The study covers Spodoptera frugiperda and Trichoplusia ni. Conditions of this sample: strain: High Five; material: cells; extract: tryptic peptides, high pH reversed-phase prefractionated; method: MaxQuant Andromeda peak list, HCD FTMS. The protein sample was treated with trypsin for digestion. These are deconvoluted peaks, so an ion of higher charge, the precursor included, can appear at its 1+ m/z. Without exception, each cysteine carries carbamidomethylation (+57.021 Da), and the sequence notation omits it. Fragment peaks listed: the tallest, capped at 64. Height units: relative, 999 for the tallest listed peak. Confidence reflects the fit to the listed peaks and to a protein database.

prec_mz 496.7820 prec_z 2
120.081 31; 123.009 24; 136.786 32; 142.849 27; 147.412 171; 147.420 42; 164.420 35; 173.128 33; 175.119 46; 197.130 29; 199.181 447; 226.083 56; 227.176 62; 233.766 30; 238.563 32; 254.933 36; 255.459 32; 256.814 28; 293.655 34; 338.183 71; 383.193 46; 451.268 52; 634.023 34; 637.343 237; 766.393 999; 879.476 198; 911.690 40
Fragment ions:
766.39: y5+
199.18: a2+
637.34: y4+
879.48: y6+
338.18: y2+
227.18: b2+
451.27: y3+
175.12: y1+
Peptide: IIEWIYR - very high
Bond coverage: 6 of 6
Precursor neutral mass: 991.549 Da
Order not fixed by the main ion series: none